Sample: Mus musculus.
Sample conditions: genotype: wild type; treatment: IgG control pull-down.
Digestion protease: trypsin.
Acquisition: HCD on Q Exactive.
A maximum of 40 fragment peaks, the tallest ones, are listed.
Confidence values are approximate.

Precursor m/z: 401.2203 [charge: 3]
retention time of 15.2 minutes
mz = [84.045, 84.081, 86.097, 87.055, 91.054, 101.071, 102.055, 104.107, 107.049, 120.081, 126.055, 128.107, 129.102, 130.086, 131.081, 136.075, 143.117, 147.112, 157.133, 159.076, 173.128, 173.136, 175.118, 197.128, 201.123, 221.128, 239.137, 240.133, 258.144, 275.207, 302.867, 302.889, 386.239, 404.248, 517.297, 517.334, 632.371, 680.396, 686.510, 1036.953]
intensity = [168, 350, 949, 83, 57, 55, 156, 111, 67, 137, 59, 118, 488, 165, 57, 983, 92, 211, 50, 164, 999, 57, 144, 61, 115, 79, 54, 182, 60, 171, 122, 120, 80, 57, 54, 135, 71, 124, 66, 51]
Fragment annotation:
- 147.112: y1
- 275.207: y2
- 404.248: y3
- 517.334: y4
- 680.396: y5
- 201.123: b2
- 129.102: y1-H2O
- 130.086: y1-NH3
- 386.239: y3-H2O
- 173.128: a2
- 131.081: int. TG-CO
- 159.076: int. TG
- 240.133: int. EK-H2O
- 258.144: int. EK
- 84.045: Imm-E-H2O
- 84.081: Imm-K-NH3
- 86.097: Imm-L/I
- 102.055: Imm-E
- 136.075: Imm-Y
Assignment: SITGYYLEKK
Estimated probability: 0.99
Mass error: +0.0 ppm
Matched intensity: 77%
Backbone bonds with an ion: 6 of 9
Taxon: Mus musculus
Precursor neutral mass: 1200.639 Da
Residues the ladder does not order: S1-I2, T3-Y5